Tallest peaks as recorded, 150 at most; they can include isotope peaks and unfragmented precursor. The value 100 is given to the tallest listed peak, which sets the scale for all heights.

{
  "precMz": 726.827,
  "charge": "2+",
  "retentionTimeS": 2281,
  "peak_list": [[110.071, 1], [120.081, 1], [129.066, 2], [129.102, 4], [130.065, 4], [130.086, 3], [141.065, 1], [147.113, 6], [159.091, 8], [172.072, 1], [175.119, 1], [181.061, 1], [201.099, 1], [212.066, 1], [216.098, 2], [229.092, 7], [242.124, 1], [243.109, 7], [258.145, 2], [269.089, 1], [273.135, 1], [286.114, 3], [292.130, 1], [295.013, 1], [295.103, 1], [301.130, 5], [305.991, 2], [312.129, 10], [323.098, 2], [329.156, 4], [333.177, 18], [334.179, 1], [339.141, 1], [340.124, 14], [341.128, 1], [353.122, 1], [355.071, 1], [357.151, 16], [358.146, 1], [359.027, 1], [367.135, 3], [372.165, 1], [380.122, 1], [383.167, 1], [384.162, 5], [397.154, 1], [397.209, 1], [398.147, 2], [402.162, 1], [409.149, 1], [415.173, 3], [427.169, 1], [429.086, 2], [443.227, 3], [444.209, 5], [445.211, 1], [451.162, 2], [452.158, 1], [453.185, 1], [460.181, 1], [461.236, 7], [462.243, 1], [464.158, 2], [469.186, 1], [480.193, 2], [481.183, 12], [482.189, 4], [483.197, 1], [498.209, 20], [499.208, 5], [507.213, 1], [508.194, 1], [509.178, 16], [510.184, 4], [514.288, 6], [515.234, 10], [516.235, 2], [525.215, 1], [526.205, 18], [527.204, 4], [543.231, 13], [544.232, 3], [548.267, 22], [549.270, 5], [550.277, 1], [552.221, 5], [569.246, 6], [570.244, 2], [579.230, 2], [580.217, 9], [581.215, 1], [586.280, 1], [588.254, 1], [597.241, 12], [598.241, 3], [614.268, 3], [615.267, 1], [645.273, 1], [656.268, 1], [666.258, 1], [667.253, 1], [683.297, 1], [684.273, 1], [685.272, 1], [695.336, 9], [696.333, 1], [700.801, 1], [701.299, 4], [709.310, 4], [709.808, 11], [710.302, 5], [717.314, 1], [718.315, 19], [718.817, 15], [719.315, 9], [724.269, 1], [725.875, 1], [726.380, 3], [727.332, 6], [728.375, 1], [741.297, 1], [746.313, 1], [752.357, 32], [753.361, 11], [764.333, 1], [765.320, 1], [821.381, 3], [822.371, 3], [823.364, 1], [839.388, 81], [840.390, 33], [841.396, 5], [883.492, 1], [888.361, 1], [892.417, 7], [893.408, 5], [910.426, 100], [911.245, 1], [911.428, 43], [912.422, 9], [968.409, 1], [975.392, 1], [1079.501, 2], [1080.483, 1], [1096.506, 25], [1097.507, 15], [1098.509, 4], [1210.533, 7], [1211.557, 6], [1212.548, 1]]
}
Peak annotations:
120.08 → F immonium
129.07 → b2+
129.10 → y1-H2O+
130.09 → y1-NH3+
147.11 → y1+
159.09 → W immonium
172.07 → internal GN
201.10 → internal NN-CO
216.10 → internal SQ
229.09 → internal NN
243.11 → b3+
258.15 → y2-H2O+
273.14 → internal NW-CO
286.11 → internal GNN
292.13 → internal SGF
301.13 → internal NW
329.16 → a4+
333.18 → y3+
334.18 → y3+ iso1
339.14 → b4-H2O+
340.12 → b4-NH3+
341.13 → b4-NH3+ iso1
357.15 → b4+
372.17 → internal NWA
402.16 → internal SQGE
415.17 → internal NNW
443.23 → y4-H2O+
444.21 → y4-NH3+
445.21 → y4-NH3+ iso1
461.24 → y4+
462.24 → y4+ iso1
515.23 → a5+
516.24 → a5+ iso1
525.22 → b5-H2O+
526.21 → b5-NH3+
527.20 → b5-NH3+ iso1
543.23 → b5+
544.23 → b5+ iso1
548.27 → y5+
549.27 → y5+ iso1
550.28 → y5+ iso2
597.24 → b6-NH3+
598.24 → b6-NH3+ iso1
614.27 → b6+
615.27 → b6+ iso1
684.27 → b7-NH3+
685.27 → b7-NH3+ iso1
695.34 → y6+
701.30 → b7+
718.32 → p-NH3++
718.82 → p-NH3++ iso1
719.32 → p-NH3++ iso2
741.30 → b8-NH3+
752.36 → y7+
753.36 → y7+ iso1
821.38 → y8-H2O+
839.39 → y8+
840.39 → y8+ iso1
841.40 → y8+ iso2
888.36 → b9-NH3+
892.42 → y9-H2O+
893.41 → y9-NH3+
910.43 → y9+
911.43 → y9+ iso1
975.39 → b10-NH3+
1096.51 → y10+
1097.51 → y10+ iso1
1098.51 → y10+ iso2
Possible identities: {"AGNNWASGFSQGEK": "very strong"}
Mods: none | Matched intensity: 74% | Observed mass: 1451.639 Da

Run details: The specimen is from Homo sapiens. Note that fragmentation was by HCD.